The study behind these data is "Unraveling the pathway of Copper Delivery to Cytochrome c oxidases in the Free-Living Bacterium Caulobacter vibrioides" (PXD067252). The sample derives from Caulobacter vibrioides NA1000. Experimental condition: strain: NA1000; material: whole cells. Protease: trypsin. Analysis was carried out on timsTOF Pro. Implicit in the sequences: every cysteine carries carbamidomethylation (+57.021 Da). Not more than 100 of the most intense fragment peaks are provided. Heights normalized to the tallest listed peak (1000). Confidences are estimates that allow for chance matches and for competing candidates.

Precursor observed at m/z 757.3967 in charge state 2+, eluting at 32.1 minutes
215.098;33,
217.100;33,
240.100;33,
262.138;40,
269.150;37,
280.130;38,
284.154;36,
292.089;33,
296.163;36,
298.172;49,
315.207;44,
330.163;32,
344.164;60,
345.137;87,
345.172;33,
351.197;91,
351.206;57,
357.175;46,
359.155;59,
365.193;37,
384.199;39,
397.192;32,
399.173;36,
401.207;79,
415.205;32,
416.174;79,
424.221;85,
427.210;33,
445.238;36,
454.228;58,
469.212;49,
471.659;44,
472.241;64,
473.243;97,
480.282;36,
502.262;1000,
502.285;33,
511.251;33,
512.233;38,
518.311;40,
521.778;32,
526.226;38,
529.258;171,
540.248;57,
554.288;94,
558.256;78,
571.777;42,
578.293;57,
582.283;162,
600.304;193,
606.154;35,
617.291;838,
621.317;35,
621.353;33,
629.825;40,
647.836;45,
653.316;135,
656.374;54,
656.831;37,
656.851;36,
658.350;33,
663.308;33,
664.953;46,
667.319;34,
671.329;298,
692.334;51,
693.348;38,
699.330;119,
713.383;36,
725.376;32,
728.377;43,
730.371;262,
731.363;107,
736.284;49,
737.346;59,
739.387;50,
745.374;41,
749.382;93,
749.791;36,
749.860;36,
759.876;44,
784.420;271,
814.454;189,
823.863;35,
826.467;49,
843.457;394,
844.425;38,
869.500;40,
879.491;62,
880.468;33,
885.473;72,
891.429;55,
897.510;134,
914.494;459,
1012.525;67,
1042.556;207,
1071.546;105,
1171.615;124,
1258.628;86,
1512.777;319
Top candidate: LAASEQALIDPETR [99%]
Molecular formula: C64H108N18O24
Calculated monoisotopic mass: 1512.7784 Da
Mass error: +0.3 ppm
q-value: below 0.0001
Neutral mass: 1512.779 Da
Order not fixed by the main ion series: L1-A3, P11-R14
What each peak is: 502.26 y(4) | 617.29 y(5) +D | 730.37 y(6) +I | 843.46 y(7) +L | 914.49 y(8) +A | 1042.56 y(9) +Q | 521.78 y(9)^2+ | 1171.62 y(10) +E | 1258.63 y(11) +S | 629.83 y(11)^2+ | 472.24 b(5) | 600.30 b(6) +Q | 671.33 b(7) +A | 784.42 b(8) +L | 897.51 b(9) +I | 1012.53 b(10) +D | 656.83 y(12)-17^2+ | 692.33 y(13)-17^2+ | 454.23 b(5)-18 | 582.28 b(6)-18 | 653.32 b(7)-18 | 879.49 b(9)-18 | 880.47 b(9)-17 | 359.16 internal AASE